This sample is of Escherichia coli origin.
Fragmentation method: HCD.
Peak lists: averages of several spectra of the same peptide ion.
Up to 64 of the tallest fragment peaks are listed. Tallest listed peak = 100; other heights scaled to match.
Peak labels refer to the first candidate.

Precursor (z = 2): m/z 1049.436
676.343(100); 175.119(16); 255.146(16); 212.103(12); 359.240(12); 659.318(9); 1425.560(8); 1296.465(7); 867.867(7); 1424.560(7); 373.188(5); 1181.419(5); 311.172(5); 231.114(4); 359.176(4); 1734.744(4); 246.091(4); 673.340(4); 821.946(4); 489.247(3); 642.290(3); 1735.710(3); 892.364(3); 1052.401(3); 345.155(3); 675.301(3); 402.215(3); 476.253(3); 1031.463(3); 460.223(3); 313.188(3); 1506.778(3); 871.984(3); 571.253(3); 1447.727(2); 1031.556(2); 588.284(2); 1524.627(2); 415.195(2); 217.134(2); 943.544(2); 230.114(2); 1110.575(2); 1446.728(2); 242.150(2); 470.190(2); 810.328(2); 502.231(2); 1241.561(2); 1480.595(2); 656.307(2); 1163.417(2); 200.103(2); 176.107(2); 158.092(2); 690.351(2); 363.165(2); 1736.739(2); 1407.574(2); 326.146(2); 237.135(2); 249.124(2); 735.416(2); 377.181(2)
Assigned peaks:
y2 +HV: 255.146
y3 +F: 402.215
y4 +S: 489.247
y8: 892.364
y9 +C(cam): 1052.401
y11 +DE: 1296.465
y12 +K: 1424.560
y15 +PN(deam)V: 1735.710
b2 +FT: 249.124
b3 +N: 363.165
b4 +P: 460.223
b13: 1480.595
y2-18: 237.135
y10-18: 1163.417
b2-18: 231.114
b3-18: 345.155
b6-18: 656.307
y12 M+1: 1425.560
y15 M+1: 1736.739
Best hit: FTNPN(deam)VKDEC(cam)GC(cam)GESFHV [very strong]
PTMs: deamidation on N5, carbamidomethylation on C10 and carbamidomethylation on C12 | Formula: C88H128N24O32S2 | Calculated mass: 2096.8568 Da | Share of listed intensity explained: 23% | Backbone bonds with an ion: 11 of 17 | Protein: Iron-binding protein IscA (iscA, P0AAC8) | Residues: 90-107 | Stretches of unproven order: F1-T2, N5-V6, D8-E9, G11-G13, H17-V18